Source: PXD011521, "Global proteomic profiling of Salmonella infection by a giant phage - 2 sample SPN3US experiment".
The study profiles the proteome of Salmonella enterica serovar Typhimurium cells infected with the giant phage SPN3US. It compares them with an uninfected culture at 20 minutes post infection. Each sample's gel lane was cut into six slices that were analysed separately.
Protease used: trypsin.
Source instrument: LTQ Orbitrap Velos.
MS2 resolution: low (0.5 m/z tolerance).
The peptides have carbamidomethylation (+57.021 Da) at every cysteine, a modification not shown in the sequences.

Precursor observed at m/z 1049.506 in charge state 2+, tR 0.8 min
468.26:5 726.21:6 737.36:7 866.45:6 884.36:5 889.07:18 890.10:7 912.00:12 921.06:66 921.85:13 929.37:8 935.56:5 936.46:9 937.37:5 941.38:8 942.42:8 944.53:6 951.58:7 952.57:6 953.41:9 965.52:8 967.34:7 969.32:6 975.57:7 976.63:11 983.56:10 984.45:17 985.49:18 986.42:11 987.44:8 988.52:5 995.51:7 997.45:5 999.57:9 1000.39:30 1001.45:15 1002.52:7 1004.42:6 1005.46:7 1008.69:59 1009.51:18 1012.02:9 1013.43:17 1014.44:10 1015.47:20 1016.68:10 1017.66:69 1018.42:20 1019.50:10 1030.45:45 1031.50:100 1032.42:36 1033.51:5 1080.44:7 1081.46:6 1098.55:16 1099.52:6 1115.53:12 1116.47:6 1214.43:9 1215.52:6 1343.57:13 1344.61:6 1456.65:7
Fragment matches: {"y4": 468.26, "y8": 929.37, "y9 +A": 1000.39, "y10 +D": 1115.53, "y11 +V": 1214.43, "y12 +E": 1343.57, "y13 +L": 1456.65, "y16^2 +PTW": 921.06, "y17^2 +K": 985.49, "b7": 884.36, "b8 +V": 983.56, "b9 +D": 1098.55, "y16-H2O^2": 912.00, "b6-H2O": 737.36, "b7-H2O": 866.45, "b8-H2O": 965.52, "b9-H2O": 1080.44, "y9 M+1": 1001.45, "b9 M+1": 1099.52, "y10 M+1": 1116.47, "y11 M+1": 1215.52, "y12 M+1": 1344.61}
Top candidate: EKPTWLEVDAGKM[Oxidation]EGTYK (secure, 99%)
Modifications: oxidation on M13; Matched intensity: 30%; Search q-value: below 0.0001; Measured neutral mass: 2096.997 Da; Stretches of unproven order: P3-W5, G11-E14, G15-K18